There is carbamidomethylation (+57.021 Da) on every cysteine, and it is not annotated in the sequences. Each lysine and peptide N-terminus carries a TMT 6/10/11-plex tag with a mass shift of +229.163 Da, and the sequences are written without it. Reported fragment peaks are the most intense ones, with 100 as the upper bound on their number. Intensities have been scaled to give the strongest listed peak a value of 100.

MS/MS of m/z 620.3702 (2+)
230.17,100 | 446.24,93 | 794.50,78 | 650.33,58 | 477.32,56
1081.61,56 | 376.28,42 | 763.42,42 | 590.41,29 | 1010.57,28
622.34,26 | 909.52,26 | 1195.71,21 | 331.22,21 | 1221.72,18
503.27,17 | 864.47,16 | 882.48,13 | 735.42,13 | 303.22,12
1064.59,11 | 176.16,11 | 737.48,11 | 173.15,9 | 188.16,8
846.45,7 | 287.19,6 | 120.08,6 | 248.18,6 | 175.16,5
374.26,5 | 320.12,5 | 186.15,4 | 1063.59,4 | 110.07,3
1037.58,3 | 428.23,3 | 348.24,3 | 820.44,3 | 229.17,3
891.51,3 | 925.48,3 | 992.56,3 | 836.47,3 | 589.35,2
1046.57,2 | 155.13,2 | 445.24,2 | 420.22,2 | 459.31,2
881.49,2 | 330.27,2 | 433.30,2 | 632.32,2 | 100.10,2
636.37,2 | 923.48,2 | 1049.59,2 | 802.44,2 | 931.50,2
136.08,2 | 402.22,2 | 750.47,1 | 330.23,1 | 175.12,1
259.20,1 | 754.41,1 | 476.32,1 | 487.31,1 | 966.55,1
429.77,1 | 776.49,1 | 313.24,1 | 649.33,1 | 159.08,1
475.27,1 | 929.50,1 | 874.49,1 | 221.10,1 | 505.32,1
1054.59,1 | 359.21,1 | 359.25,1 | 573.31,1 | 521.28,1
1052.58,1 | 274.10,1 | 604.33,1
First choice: TDGFITK (very strong, 99%)
Modifications: only the fixed ones
Calculated monoisotopic mass: 1238.7276 Da
Precursor error: -1.4 ppm
Intensity explained: 70%
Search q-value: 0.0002
Order not shown by the fragments: none
Identified fragments:
F immonium	120.08
cleaved tag	230.17
a1	303.22
int DGF	320.12
b1	331.22
y1-NH3	359.25
y1	376.28
b2-H2O	428.23
b2	446.24
y2-H2O	459.31
a3	475.27
y2	477.32
b3	503.27
y3	590.41
a4	622.34
b4-H2O	632.32
b4	650.33
a5	735.42
y4	737.48
b5	763.42
y5-H2O	776.49
y5	794.50
a6	836.47
b6-H2O	846.45
b6	864.47
y6-H2O	891.51
y6	909.52

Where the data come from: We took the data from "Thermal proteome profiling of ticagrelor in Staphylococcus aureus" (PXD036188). This one is from Staphylococcus aureus. Recorded for this sample: tmt mix: ticagrelor doses and temperatures (2D thermal proteome profiling). Peptides were generated by digestion with trypsin. Which instrument? Q Exactive.